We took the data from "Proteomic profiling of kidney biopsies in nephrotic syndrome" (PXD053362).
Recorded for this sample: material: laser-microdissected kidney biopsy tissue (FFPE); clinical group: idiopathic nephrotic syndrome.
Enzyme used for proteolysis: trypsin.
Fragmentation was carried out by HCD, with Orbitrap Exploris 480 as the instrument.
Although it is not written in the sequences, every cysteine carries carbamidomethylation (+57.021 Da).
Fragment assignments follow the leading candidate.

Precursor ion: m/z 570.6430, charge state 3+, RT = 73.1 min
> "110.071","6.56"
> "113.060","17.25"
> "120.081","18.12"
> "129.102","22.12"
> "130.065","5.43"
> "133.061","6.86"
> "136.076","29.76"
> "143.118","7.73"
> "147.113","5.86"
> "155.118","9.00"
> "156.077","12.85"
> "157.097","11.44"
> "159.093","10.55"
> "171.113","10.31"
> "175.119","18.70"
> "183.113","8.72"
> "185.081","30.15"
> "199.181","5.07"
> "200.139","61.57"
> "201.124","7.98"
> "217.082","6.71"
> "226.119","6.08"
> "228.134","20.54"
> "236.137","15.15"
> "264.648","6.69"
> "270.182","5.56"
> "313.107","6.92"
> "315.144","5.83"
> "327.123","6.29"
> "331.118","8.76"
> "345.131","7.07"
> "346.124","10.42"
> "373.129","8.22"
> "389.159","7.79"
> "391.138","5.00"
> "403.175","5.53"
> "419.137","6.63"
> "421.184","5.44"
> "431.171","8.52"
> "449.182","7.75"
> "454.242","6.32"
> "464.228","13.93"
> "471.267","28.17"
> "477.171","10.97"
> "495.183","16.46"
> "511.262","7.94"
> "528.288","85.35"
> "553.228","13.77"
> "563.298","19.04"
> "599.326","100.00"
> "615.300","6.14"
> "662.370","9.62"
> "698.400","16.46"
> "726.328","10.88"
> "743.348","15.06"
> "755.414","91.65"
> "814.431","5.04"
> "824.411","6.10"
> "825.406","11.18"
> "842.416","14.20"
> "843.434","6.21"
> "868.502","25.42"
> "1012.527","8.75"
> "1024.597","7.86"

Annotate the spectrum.
175.119 = y1 | 471.267 = y4 | 236.137 = y4++ | 528.288 = y5 | 264.648 = y5++ | 599.326 = y6 | 698.400 = y7 | 755.414 = y8 | 868.502 = y9 | 1024.597 = y11 | 228.134 = b2 | 842.416 = b8 | 1012.527 = b10 | 454.242 = y4-NH3 | 511.262 = y5-NH3 | 726.328 = b7-NH3 | 824.411 = b8-H2O | 825.406 = b8-NH3 | 200.139 = a2 | 814.431 = a8 | 129.102 = internal-GV-CO | 143.118 = internal-LG-CO | 157.097 = internal-GV | 171.113 = internal-LG | 217.082 = internal-TD | 226.119 = internal-PQ | 270.182 = internal-LGV | 346.124 = internal-TDE

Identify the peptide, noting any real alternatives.
NITDELGVLGVAGPQAR 0.99